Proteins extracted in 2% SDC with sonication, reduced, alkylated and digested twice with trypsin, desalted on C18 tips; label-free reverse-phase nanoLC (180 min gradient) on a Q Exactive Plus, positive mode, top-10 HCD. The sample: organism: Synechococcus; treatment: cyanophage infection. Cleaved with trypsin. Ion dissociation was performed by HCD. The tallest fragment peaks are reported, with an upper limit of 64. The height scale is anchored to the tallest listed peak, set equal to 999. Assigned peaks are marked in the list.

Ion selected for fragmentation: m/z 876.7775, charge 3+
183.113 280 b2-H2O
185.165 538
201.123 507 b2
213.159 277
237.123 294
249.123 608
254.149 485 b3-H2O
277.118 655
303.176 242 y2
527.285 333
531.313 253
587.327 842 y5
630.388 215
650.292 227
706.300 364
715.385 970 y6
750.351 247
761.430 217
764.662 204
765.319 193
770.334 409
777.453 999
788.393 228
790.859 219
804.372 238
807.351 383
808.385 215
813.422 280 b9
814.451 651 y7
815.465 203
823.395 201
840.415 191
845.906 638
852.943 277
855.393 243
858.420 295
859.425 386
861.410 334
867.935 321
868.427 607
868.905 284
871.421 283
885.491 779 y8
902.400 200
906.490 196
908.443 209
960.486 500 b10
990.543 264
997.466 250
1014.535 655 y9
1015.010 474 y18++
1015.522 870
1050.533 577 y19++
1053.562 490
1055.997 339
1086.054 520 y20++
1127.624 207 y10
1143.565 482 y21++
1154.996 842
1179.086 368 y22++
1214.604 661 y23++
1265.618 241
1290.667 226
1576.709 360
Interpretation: VTAADAAGRFPSQNDLEAVQGNIQR (very strong, 99%)
Modified residues: none
Chemical formula: C110H178N36O39
Bonds covered: 15 of 24
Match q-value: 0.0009
Precursor neutral mass: 2627.311 Da
Residues the ladder does not order: V1-T2, G8-R9, P11-D15, G21-I23, Q24-R25